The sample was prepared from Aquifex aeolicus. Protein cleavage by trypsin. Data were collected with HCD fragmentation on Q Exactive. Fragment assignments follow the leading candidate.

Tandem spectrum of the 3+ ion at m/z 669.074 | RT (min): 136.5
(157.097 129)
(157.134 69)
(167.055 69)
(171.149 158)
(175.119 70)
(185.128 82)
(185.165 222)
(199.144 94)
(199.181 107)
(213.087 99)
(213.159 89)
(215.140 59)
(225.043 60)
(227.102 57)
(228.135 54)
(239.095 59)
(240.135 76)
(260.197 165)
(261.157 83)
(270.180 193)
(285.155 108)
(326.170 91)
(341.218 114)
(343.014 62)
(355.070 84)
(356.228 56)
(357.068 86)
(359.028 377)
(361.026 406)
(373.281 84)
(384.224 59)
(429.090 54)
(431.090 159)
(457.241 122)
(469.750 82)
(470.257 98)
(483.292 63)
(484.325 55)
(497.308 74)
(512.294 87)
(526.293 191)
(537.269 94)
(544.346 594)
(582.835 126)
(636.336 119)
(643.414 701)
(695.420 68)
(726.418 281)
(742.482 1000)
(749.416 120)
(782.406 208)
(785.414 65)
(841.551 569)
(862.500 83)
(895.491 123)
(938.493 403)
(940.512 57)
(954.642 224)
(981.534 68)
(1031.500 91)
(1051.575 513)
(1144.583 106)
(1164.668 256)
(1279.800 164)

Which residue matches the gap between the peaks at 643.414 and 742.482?
The distance between the peaks is 99.068, which fits the residue mass of valine (V), 99.068.

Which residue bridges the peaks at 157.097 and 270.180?
The distance between the peaks is 113.083, which fits the residue mass of leucine or isoleucine (L/I), 113.084.

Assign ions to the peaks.
  260.197 y2
  373.281 y3
  544.346 y5
  643.414 y6
  742.482 y7
  841.551 y8
  954.642 y9
  1279.800 y12
  157.097 b2
  270.180 b3
  341.218 b4
  470.257 b5
  726.418 b7
  938.493 b9
  469.750 b9++
  1051.575 b10
  526.293 b10++
  1164.668 b11
  582.835 b11++
  695.420 y13-H2O++
  157.134 int IA-CO
  171.149 int VV-CO
  185.128 int IA
  185.165 int VI-CO
  199.144 int VV
  213.087 int PD
  213.159 int VI
  228.135 int NI
  285.155 int GNI
  326.170 int PDI
  384.224 int VGNI
  457.241 int AEKQ

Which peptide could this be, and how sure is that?
GVIAEKQPDILVVVGNILK (almost certain, 99%)
Another precursor seems to contribute: YKVDIEPEGILLVFENK, charge 3, m/z 669.37; its peaks: y2 261.157, y4 537.269, y5 636.336, y6 749.416, y7 862.500, b9 1031.500, b10 1144.583